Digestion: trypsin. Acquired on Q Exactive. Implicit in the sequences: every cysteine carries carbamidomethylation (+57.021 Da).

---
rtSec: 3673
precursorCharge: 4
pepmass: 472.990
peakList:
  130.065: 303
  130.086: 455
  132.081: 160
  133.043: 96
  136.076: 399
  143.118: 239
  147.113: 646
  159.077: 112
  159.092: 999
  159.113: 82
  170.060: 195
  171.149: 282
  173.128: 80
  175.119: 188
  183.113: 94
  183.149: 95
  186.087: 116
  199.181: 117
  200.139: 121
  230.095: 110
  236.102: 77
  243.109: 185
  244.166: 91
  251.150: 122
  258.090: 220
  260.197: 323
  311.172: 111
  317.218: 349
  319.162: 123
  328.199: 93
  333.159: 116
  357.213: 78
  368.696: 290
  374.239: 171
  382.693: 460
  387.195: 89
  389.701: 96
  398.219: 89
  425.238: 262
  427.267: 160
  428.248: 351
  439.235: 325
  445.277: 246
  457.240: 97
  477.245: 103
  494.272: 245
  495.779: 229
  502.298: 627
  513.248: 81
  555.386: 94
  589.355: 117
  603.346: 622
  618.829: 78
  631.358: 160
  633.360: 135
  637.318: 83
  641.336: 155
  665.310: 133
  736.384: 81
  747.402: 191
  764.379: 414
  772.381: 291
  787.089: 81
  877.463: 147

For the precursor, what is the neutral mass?
The value is 1887.931 Da, the product of (m/z − 1.00728) and 4.

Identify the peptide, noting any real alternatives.
KDIHFMPCSGLTGANLK (very strong, 99%)

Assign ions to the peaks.
y1-17	130.086
Imm-C(cam)	133.043
y1	147.113
internal GAN	243.109
y2	260.197
b3	357.213
y3	374.239
internal IHF	398.219
y4-18	427.267
y4-17	428.248
y4	445.277
b4-17	477.245
b4	494.272
y5	502.298
internal DIHF	513.248
y6	603.346
b5	641.336
b6	772.381